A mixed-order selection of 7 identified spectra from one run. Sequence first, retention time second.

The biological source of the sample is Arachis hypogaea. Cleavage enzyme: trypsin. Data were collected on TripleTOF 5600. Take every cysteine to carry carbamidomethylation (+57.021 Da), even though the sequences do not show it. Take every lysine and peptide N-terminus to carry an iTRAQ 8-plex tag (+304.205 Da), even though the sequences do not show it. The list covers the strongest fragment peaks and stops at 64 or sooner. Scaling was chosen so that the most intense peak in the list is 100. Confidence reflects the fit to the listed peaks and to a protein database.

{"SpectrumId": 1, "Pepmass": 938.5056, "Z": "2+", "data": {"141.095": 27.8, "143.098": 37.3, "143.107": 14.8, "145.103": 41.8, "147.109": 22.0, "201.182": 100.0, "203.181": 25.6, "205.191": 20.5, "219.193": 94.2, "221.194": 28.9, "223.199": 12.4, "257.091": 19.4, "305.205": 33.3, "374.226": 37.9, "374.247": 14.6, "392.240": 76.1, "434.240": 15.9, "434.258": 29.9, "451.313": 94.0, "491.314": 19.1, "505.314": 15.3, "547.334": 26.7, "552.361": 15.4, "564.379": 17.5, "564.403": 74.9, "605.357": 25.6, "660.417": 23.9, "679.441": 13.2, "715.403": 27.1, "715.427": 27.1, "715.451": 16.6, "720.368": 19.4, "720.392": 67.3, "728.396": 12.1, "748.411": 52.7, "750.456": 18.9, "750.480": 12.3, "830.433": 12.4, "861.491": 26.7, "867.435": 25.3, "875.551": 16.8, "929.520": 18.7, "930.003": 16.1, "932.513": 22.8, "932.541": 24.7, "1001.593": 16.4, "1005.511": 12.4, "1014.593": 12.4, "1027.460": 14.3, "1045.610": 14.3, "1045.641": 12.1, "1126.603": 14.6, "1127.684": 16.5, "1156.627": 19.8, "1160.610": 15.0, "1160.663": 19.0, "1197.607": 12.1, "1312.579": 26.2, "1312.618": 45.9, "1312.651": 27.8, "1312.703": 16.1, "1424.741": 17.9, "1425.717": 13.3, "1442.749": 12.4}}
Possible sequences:
* SVNDFCVADLK | 0.99
Fragment matches:
y1 451.313
y2 564.403
y3 679.441
y4 750.456
y7 1156.627
b1 392.240
b2 491.314
b3 605.357
b4 720.392
b5 867.435
b8 1197.607
b9 1312.618
b10 1425.717
precursor-H2O++ 929.520
precursor-NH3++ 930.003
Eluted at 26.8 min

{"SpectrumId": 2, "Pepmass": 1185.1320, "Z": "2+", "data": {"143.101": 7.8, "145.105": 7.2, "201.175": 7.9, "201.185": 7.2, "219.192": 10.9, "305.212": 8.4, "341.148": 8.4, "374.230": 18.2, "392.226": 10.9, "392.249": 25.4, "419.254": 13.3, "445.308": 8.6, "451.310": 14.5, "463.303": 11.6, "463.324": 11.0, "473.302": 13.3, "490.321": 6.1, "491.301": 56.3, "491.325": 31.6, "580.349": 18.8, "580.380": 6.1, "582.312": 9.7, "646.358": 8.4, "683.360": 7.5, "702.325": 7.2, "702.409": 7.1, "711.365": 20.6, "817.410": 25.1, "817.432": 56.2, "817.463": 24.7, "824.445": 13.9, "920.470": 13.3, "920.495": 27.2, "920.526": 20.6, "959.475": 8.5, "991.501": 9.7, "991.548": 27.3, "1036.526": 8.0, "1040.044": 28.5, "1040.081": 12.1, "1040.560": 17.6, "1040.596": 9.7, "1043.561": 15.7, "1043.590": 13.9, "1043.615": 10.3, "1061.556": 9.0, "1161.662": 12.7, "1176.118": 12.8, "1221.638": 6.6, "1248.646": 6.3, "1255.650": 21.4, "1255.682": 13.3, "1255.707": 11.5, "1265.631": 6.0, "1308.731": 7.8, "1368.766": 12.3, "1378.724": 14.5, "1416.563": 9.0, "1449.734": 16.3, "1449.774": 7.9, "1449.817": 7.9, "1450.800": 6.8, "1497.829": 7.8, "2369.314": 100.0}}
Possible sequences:
* SVPNDPFFGIAPQDEK | 0.99
Fragment matches:
y1 451.310
y2 580.349
y5 920.495
y6 991.548
y8 1161.662
y9 1308.731
b1 392.249
b4 702.409
b5 817.432
b7 1061.556
b9 1265.631
b10 1378.724
b11 1449.774
y9-NH3++ 646.358
b2-H2O 473.302
b7-H2O 1043.561
a2 463.324
precursor-H2O++ 1176.118
tag ion 305.212
Eluted at 31.3 min

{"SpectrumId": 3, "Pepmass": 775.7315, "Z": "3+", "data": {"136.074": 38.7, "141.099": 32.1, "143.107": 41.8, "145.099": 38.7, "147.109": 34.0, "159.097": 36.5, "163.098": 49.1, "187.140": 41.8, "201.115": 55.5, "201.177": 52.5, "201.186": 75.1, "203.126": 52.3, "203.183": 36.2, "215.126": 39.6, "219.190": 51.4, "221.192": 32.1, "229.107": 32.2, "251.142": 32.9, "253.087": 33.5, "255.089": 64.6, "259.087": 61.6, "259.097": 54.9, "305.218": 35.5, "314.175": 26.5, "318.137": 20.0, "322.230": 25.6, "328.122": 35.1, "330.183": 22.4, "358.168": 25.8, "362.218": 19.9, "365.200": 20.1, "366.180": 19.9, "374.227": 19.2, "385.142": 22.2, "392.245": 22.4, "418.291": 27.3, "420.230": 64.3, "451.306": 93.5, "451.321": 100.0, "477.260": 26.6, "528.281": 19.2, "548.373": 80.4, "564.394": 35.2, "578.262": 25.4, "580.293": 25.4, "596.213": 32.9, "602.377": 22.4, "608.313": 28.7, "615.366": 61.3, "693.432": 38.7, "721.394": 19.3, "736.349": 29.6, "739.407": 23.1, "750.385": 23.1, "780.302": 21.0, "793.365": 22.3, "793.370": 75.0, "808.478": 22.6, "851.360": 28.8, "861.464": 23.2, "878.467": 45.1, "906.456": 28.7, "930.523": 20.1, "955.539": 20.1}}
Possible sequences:
* N[Deamidated]GMQGLTESFFDEIK | 0.98
Fragment matches:
y1 451.321
y2 564.394
y3 693.432
y4 808.478
y5 955.539
b1 420.230
b2 477.260
b3 608.313
b4 736.349
b5 793.370
b6 906.456
a1 392.245
a3 580.293
a6 878.467
Eluted at 52.1 min

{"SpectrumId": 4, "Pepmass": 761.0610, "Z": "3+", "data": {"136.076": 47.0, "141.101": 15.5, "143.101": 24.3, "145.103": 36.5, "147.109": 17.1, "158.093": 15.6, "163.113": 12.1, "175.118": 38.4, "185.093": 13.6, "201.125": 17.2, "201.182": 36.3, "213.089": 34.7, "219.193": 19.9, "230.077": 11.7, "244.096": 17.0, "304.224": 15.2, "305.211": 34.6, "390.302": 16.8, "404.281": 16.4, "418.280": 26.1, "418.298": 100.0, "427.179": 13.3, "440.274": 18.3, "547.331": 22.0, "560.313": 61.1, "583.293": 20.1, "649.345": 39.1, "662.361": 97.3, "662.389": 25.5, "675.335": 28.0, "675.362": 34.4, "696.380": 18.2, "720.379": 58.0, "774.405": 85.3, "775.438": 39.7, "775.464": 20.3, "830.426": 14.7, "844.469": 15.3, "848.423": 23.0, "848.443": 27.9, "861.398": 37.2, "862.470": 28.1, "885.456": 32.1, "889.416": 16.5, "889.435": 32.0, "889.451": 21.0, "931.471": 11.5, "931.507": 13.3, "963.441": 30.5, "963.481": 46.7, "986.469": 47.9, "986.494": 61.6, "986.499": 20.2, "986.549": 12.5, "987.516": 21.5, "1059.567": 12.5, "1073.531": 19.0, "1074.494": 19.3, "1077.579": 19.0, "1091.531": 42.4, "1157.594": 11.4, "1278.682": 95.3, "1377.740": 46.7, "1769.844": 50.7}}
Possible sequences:
* IEDLSSQLQN[Deamidated]QAAQQFR | 0.98
Fragment matches:
y1 175.118
y5 649.345
y6 720.379
y7 848.443
y8 963.481
y9 1091.531
b1 418.298
b2 547.331
b3 662.361
b4 775.438
b5 862.470
b7 1077.579
y1-NH3 158.093
y9-NH3 1074.494
b5-H2O 844.469
b6-H2O 931.507
b7-H2O 1059.567
a1 390.302
tag ion 305.211
Eluted at 32.6 min

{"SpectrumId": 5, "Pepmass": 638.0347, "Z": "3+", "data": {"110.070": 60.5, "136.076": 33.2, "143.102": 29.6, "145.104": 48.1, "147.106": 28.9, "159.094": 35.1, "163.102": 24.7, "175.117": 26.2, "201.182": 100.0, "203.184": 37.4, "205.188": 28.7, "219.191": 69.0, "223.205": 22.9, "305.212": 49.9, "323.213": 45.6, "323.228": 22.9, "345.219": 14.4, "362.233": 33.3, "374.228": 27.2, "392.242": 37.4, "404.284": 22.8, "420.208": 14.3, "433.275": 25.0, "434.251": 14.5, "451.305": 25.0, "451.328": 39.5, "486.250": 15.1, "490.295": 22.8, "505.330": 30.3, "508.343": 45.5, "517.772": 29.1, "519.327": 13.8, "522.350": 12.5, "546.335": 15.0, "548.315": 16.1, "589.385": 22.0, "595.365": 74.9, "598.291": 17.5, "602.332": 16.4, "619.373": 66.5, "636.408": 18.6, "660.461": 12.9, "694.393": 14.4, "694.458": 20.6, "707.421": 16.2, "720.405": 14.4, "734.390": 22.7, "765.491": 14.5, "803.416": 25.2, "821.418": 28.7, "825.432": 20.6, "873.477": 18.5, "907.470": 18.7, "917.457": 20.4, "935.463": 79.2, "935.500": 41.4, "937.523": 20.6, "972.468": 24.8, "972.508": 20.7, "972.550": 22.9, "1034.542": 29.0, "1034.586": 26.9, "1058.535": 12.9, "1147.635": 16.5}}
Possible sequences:
* SINN[Deamidated]SNVLAVSGK | 0.95
Fragment matches:
y2 508.343
y3 595.365
y5 765.491
y8++ 546.335
b1 392.242
b2 505.330
b3 619.373
b4 734.390
b5 821.418
b6 935.463
b7 1034.542
b8 1147.635
b5-H2O 803.416
b6-H2O 917.457
a6 907.470
tag ion 305.212
Eluted at 16.8 min

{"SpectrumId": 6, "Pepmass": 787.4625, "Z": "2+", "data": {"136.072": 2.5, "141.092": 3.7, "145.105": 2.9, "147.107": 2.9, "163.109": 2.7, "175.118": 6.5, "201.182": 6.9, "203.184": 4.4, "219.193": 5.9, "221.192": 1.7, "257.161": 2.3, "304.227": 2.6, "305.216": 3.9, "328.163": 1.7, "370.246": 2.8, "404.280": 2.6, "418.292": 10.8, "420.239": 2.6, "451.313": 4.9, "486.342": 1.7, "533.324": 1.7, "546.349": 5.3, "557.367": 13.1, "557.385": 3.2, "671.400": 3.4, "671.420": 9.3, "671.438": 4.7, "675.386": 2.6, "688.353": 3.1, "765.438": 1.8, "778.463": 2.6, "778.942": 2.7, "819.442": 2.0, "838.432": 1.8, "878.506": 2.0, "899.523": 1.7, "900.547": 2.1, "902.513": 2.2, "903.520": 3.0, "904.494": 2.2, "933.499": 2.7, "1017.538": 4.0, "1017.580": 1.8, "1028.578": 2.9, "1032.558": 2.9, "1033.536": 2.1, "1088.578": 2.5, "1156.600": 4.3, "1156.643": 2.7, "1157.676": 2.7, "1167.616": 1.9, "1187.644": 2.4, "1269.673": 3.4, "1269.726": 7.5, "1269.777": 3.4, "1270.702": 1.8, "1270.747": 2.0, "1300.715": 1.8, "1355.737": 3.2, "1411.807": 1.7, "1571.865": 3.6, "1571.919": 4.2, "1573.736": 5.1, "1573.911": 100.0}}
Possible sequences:
* LQELNN[Deamidated]AVLVR | 0.90
* LQELN[Deamidated]NAVLVR | 0.10
Fragment matches (best match):
y1 175.118
y4 486.342
y5 557.385
y8 899.523
y9 1028.578
y10 1156.643
b1 418.292
b2 546.349
b3 675.386
b5 902.513
b6 1017.538
b7 1088.578
b8 1187.644
b9 1300.715
y2-NH3 257.161
y3-NH3 370.246
precursor-H2O++ 778.463
precursor-NH3++ 778.942
precursor 1573.911
Eluted at 28.0 min

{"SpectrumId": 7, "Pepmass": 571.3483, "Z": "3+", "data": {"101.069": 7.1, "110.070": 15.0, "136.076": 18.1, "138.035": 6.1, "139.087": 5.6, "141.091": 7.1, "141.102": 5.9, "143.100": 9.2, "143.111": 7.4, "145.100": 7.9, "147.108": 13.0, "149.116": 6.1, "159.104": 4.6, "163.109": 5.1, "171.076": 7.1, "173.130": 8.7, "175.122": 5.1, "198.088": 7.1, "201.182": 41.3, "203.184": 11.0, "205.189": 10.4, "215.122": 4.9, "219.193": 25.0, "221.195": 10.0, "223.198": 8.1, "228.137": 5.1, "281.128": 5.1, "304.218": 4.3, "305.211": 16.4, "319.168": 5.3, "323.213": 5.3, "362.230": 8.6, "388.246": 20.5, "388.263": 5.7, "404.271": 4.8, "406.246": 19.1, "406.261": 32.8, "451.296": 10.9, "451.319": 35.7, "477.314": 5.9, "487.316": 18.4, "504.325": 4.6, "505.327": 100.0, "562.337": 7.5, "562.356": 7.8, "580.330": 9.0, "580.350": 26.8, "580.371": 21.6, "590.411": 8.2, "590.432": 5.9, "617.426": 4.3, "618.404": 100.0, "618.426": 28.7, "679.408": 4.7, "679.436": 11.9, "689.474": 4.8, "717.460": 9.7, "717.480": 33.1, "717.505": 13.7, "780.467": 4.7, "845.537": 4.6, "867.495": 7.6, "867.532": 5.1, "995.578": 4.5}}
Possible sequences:
* TVLVQSTVEK | 0.99
Fragment matches:
y1 451.319
y2 580.371
y3 679.436
y4 780.467
y5 867.495
y6 995.578
b1 406.261
b2 505.327
b3 618.404
b4 717.480
b5 845.537
y2-H2O 562.356
b2-H2O 487.316
a3 590.411
tag ion 305.211
Eluted at 18.0 min